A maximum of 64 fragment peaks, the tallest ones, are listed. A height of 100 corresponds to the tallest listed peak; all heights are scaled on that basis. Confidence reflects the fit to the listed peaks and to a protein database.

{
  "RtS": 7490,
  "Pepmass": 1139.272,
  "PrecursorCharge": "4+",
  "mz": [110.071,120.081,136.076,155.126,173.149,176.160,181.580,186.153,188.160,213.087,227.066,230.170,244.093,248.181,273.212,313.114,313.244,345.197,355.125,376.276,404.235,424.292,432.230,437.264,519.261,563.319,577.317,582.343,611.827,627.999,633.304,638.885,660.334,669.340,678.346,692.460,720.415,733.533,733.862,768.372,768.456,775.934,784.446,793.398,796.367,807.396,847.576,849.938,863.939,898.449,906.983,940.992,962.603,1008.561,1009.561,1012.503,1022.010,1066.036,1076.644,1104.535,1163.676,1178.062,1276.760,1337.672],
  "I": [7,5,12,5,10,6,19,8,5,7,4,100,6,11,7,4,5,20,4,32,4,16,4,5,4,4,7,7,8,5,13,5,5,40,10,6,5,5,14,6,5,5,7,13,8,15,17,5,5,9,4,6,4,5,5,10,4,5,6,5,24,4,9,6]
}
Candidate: [TMT6plex]-DSSNYK[TMT6plex]S[Phospho]DEFLS[Phospho]LDNS[Phospho]EIEDQYISNDNK[TMT6plex]K[TMT6plex] (strong)
Elemental formula: C175[13C]16H300N41[15N]4O76P3 | Calculated monoisotopic mass: 4553.0625 Da | Backbone bonds with an ion: 15 of 28 | From protein: Uncharacterized protein (PF3D7_1440000, Q8IL70) | Organism: Plasmodium falciparum | Observed mass: 4553.059 Da
Peak labels: 376.28 [y1]; 733.53 [y2]; 847.58 [y3]; 424.29 [y3^2+]; 962.60 [y4]; 1076.64 [y5]; 1163.68 [y6]; 582.34 [y6^2+]; 1276.76 [y7]; 638.89 [y7^2+]; 720.42 [y8^2+]; 784.45 [y9^2+]; 345.20 [b1]; 432.23 [b2]; 519.26 [b3]; 633.30 [b4]; 796.37 [b5]; 577.32 [b6^2+]; 775.93 [y9-NH3^2+]; 611.83 [b7-H3PO4^2+]; 1337.67 [b8-H3PO4]; 669.34 [b8-H3PO4^2+]; 733.86 [b9-H3PO4^2+]; 807.40 [b10-H3PO4^2+]; 863.94 [b11-H3PO4^2+]; 404.24 [a2]; 768.37 [a5]; 244.09 [int DQ]; 120.08 [imm F]; 136.08 [imm Y]; 230.17 [whole tag]

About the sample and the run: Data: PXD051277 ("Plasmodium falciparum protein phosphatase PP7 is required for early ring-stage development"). The sample comes from Plasmodium falciparum 3D7. Sample details: strain: 3D7 DiCre PP7-HA:loxP; material: schizonts (saponin-lysed parasite pellet); medium: RPMI 1640 with Albumax II in human erythrocytes; extract: SMOAC phosphopeptide enrichment, basic reversed-phase fractionation; tmt channels: vehicle (DMSO) vs rapamycin-induced PP7 disruption, 5 each; fraction: fraction 4. Digestion protease: trypsin. MS instrument: Orbitrap Eclipse | fragmentation: HCD.